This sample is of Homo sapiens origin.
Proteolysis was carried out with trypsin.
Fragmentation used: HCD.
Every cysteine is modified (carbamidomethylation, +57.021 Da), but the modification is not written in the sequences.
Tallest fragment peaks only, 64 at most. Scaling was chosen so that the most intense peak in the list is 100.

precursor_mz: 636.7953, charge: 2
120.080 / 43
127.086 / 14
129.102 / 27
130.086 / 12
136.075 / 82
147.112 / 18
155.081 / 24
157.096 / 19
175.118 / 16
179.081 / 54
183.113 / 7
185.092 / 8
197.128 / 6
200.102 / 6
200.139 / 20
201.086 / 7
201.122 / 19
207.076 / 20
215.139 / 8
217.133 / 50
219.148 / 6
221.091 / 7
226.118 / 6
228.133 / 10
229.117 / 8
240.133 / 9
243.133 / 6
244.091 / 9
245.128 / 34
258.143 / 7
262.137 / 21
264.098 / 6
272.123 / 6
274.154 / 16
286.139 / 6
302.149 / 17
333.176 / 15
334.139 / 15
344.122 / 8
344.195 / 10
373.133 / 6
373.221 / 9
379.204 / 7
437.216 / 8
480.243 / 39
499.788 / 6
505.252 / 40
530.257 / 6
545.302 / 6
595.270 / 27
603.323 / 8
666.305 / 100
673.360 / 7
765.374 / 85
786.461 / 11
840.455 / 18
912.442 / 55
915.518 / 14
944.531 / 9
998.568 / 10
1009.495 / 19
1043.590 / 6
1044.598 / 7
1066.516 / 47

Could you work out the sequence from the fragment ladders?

The neutral mass calculated from the precursor m/z 636.7953 and charge 2+ is 1271.576 Da.

y series, C-terminal end first, starting from the mass of water plus a proton (19.018):
y1 147.112: +128.094 = K
y2 262.137: +115.025 = D
y3 333.176: +71.039 = A
y4 480.243: +147.067 = F
y5 595.270: +115.027 = D
y6 666.305: +71.035 = A
y7 765.374: +99.069 = V
y8 912.442: +147.068 = F
y9 1009.495: +97.053 = P
y10 1066.516: +57.021 = G
Last y ion to whole peptide (MH+): 206.07 = Y with the terminal +43.01

Start at 1.007 (a proton) and follow the b series from the N-terminus:
b1 207.076: +206.069 = Y with the terminal +43.01
b2 264.098: +57.022 = G

Calculated mass 1271.582 Da; matched peptide [+43.0058]-YGPFVADFADK.

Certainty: almost certain, 99%
Fragment matches: 120.080 immonium F | 127.086 internal-GP-CO | 129.102 y1-H2O | 130.086 y1-NH3 | 136.075 immonium Y | 147.112 y1 | 155.081 internal-GP | 179.081 a1 | 207.076 b1 | 217.133 internal-PF-CO | 245.128 internal-PF | 262.137 y2 | 264.098 b2 | 286.139 internal-VAD | 302.149 internal-GPF | 333.176 y3 | 334.139 internal-ADF | 344.195 internal-PFV | 480.243 y4 | 505.252 y9++ | 530.257 internal-PFVAD | 595.270 y5 | 666.305 y6 | 765.374 y7 | 912.442 y8 | 1009.495 y9 | 1066.516 y10